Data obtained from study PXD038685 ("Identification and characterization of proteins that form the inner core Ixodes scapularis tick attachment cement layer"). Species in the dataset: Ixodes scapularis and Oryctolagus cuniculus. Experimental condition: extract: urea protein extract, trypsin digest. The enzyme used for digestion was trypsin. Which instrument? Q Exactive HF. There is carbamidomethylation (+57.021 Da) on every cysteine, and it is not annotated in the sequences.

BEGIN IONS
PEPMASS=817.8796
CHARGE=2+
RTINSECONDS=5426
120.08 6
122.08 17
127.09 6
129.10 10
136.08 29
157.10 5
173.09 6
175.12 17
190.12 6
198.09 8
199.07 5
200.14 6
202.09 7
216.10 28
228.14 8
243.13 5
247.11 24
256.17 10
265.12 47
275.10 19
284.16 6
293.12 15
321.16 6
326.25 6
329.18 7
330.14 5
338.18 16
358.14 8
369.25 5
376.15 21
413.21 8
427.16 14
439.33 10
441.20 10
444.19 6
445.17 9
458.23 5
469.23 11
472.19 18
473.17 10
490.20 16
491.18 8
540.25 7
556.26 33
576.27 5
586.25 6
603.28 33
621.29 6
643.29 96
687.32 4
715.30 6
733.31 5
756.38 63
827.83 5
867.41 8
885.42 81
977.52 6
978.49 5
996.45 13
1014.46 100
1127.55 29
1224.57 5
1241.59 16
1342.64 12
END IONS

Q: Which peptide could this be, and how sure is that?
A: EYTNLEEISSMYR, probability 0.99

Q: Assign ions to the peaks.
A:
- 136.08: imm Y
- 175.12: y1
- 198.09: int(TN-H2O)
- 200.14: int(NL-CO)
- 216.10: int(TN)
- 228.14: int(NL)
- 243.13: int(LE)
- 265.12: a2
- 275.10: b2-H2O
- 293.12: b2
- 321.16: y2-NH3
- 329.18: int(TNL)
- 338.18: y2
- 376.15: b3-H2O
- 458.23: int(TNLE)
- 469.23: y3
- 490.20: b4-H2O
- 491.18: b4-NH3
- 556.26: y4
- 603.28: b5-H2O
- 643.29: y5
- 733.31: b6-NH3
- 756.38: y6
- 867.41: y7-H2O
- 885.42: y7
- 996.45: y8-H2O
- 1014.46: y8
- 1127.55: y9
- 1224.57: y10-NH3
- 1241.59: y10
- 1342.64: y11

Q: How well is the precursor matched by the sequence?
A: Calc. m/z 817.8720, error +9.3 ppm.

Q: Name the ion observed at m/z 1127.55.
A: Identity of m/z 1127.55: y9 - the last 9 residues (LEEISSMYR), charge 1+.